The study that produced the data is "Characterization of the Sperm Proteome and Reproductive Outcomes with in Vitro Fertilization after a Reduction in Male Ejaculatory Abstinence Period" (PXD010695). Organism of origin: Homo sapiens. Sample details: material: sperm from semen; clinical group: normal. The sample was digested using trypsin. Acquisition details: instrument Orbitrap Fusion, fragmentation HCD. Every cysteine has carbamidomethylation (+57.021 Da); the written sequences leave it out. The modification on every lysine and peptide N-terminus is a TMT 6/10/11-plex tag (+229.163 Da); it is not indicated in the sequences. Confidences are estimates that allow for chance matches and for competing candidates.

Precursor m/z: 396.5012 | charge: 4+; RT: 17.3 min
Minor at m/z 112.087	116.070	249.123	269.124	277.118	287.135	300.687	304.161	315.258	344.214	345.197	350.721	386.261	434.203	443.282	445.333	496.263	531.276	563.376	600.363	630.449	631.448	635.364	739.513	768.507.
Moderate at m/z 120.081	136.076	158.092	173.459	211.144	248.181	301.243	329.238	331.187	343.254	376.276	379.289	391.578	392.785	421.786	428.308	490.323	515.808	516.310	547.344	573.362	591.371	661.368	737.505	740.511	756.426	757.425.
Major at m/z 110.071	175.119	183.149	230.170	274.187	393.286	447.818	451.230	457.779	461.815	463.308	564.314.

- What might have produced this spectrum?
  VVKHPIFER
Match confidence: near certain, 99%

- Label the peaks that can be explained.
  H immonium = 110.071, R-NH3 immonium = 112.087, F immonium = 120.081, y1-NH3 = 158.092, y1 = 175.119, intact tag = 230.170, y2-NH3 = 287.135, a1 = 301.243, y2 = 304.161, b1 = 329.238, y5^2 = 331.187, b3^2 = 393.286, b2 = 428.308, y3-NH3 = 434.203, y3 = 451.230, b4^2 = 461.815, y4 = 564.314, y5 = 661.368

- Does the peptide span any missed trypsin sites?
  The sequence shows 1: after K3.

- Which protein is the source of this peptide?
  DnaJ homolog subfamily B member 11 (DNAJB11, Q9UBS4), residues 245 to 253.